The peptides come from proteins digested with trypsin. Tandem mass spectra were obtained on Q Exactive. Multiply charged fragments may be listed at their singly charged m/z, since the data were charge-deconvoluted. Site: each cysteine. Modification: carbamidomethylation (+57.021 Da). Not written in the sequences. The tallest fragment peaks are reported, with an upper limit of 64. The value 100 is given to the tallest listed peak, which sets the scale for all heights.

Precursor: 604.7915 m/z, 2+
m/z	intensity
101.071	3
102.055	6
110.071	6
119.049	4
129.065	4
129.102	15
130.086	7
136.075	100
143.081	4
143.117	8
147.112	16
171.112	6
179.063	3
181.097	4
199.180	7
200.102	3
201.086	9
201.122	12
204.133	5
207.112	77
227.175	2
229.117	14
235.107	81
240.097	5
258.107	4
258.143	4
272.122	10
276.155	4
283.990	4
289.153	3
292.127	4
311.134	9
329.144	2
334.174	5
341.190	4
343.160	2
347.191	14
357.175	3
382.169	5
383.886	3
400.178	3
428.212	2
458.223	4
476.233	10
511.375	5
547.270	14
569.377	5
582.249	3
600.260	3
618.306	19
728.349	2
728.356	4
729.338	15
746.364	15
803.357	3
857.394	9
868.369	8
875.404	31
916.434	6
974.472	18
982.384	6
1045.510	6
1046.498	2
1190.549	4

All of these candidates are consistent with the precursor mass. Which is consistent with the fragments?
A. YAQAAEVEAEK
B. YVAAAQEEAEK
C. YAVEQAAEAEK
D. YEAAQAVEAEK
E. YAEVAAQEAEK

YAVEQAAEAEK, candidate C. Matching the b and y ions to the spectrum gives 7 for A, 7 for B, 12 for C, 5 for D and 8 for E.

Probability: 0.99
Labelled peaks:
101.071 Imm-Q
102.055 Imm-E
129.102 y1-H2O
130.086 y1-NH3
136.075 Imm-Y
143.081 internal AA
143.117 internal AV-CO
147.112 y1
171.112 internal AV
200.102 internal QA
201.086 internal AE
201.122 internal VE-CO
207.112 a2
229.117 internal VE
235.107 b2
240.097 internal EQ-H2O
258.107 internal EQ
258.143 y2-H2O
272.122 internal AAE
276.155 y2
311.134 internal EQA-H2O
329.144 internal EQA
334.174 b3
343.160 internal AAEA
347.191 y3
357.175 internal VEQ
400.178 internal EQAA
428.212 internal AVEQ
458.223 y4-H2O
476.233 y4
547.270 y5
618.306 y6
728.356 y7-H2O
729.338 y7-NH3
746.364 y7
857.394 y8-H2O
875.404 y8
974.472 y9
1045.510 y10